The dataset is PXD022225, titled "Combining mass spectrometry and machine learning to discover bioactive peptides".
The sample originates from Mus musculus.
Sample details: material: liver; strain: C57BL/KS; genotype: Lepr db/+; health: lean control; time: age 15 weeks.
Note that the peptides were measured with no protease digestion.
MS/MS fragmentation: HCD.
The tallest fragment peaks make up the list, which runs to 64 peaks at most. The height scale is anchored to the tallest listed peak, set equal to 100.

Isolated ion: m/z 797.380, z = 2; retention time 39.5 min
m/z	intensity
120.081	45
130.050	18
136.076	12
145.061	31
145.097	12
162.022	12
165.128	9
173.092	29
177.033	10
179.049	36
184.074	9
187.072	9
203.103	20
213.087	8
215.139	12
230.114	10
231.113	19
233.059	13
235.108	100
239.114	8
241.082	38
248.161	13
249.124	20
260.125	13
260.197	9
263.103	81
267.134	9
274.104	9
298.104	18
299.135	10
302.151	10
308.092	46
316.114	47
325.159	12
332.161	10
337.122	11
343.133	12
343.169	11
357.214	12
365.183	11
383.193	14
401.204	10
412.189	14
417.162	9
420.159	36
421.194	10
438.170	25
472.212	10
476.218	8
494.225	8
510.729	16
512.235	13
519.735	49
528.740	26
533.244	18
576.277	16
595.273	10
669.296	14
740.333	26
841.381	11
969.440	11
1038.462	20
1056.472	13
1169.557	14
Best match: HTGSSGAAATQSLFTAS
Match confidence: probable
Mods: none; Molecular formula: C66H104N20O26; Calculated mass: 1592.7431 Da; Protein's organism: Mus musculus; Precursor neutral mass: 1592.745 Da
Assignments:
120.081: imm. F
239.114: b2
260.125: y3-H2O
412.189: b10-H2O²⁺
421.194: b10²⁺
476.218: b11-H2O²⁺
519.735: b12-H2O²⁺
528.740: b12²⁺
576.277: b13-H2O²⁺
669.296: b8
740.333: b9
841.381: b10
969.440: b11
1038.462: b12-H2O
1056.472: b12
1169.557: b13